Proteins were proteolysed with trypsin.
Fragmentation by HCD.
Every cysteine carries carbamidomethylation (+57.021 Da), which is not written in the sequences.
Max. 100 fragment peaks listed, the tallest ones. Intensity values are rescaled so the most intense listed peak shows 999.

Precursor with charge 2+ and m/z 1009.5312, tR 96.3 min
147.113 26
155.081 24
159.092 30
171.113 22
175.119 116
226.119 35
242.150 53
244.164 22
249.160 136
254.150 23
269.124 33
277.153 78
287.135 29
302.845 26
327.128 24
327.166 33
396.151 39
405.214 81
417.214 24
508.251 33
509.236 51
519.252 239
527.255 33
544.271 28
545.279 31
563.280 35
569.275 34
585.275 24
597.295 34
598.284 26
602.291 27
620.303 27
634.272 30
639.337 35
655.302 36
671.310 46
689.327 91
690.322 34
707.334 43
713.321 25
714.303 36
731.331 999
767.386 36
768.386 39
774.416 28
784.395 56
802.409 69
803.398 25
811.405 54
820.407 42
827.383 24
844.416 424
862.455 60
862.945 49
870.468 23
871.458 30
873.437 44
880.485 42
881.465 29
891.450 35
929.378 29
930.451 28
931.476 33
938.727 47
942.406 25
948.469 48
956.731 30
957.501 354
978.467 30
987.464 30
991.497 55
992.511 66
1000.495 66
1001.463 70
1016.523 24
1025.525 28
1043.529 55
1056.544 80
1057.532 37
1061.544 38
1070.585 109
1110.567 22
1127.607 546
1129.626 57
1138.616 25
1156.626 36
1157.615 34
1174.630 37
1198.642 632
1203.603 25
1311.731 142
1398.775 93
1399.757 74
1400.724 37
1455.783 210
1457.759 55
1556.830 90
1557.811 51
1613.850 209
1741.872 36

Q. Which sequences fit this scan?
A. {"YLQGTGSIAGLLLPDSQER": "99%"}

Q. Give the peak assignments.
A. y6 731.33, y11 1198.64, y10 1127.61, y7 844.42, y8 957.50, y4 519.25, y14 1455.78, y16 1613.85, y12 1311.73, a2 249.16, y1 175.12, y9 1070.59, y13 1398.78, b7-H2O 689.33, y15 1556.83, b3 405.21, b2 277.15, b8-H2O 802.41, y17-H2O^2+ 862.46, LQ internal 242.15, y17-NH3^2+ 862.95, b10 948.47, b9-H2O 873.44, b7 707.33, b12 1174.63, b12-H2O 1156.63, y6-NH3 714.30, b5 563.28, b9 891.45, b12-NH3 1157.62, b5-H2O 545.28, y5 634.27, y17^2+ 871.46, y2-NH3 287.14, b6 620.30, b6-H2O 602.29, b8-NH3 803.40, y6-H2O 713.32, y7-NH3 827.38, GL internal 171.11, y10-NH3 1110.57